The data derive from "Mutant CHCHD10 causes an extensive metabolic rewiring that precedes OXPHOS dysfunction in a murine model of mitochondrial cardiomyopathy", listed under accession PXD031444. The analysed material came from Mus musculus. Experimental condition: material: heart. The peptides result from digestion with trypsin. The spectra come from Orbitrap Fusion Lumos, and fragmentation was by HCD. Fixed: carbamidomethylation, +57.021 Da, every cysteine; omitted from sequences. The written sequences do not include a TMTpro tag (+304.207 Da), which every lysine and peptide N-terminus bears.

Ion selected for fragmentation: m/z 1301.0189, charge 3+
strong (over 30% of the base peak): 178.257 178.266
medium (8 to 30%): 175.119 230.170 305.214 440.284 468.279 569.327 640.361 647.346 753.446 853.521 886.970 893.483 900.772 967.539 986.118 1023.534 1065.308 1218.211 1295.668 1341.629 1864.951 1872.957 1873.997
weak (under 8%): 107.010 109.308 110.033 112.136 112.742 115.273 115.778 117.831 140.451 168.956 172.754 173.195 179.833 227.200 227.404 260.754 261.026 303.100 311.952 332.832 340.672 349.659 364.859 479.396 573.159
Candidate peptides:
  YTALVDQEEKEDVKSCAEFVSGSQLR (fairly high)
Modifications: only the fixed ones | Error: -1.2 ppm | Intensity explained: 25% | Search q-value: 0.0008 | From protein: ATP synthase peripheral stalk subunit d, mitochondrial (Atp5pd, Q9DCX2) | Position in protein: 86-111 | Species: Mus musculus | Measured neutral mass: 3900.035 Da | Order not shown by the fragments: V5-D6, Q7-V13, K14-E18, F19-V20, S21-L25
Ion assignments: y1 = 175.12, y6 = 647.35, y8 = 893.48, y13 2+ = 886.97, b1 = 468.28, b2 = 569.33, b3 = 640.36, b4 = 753.45, b6 = 967.54, a1 = 440.28, tag ion = 305.21